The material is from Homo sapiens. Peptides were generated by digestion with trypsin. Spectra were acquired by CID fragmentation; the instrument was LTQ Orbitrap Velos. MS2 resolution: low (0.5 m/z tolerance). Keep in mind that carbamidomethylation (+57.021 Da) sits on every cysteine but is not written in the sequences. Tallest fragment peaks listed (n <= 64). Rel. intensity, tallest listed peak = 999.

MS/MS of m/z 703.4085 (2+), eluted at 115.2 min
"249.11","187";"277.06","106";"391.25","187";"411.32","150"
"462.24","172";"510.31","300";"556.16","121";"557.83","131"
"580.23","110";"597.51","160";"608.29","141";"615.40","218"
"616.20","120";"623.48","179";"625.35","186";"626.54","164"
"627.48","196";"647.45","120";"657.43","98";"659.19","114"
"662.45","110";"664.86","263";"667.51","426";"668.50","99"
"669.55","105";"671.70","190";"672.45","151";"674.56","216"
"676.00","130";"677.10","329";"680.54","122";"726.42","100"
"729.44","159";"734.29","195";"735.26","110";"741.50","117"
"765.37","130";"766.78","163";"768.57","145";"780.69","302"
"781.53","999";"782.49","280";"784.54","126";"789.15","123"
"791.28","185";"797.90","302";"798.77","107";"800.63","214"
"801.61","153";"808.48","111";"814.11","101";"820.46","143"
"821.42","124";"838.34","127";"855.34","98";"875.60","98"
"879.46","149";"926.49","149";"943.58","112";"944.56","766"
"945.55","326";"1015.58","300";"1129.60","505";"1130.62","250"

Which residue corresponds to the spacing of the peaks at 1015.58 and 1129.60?
The spacing comes out at 114.02. That corresponds to asparagine (N), residue mass 114.04.

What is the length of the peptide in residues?
It has 12 residues.

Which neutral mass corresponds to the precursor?
A neutral mass of 1404.802 Da follows from (m/z − 1.00728) × 2.

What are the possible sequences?
YLNAYTGIVLLR(+10)
ID confidence: 99%

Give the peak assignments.
781.53 y7, 944.56 y8, 1129.60 y10, 945.55 y8 iso1, 510.31 y4, 1015.58 y9, 782.49 y7 iso1, 1130.62 y10 iso1, 249.11 a2, 391.25 b3, 625.35 b5, 623.48 y5, 462.24 b4, 411.32 y3, 879.46 b8-17, 608.29 b5-17, 765.37 b7-18, 680.54 y6, 277.06 b2, 726.42 b6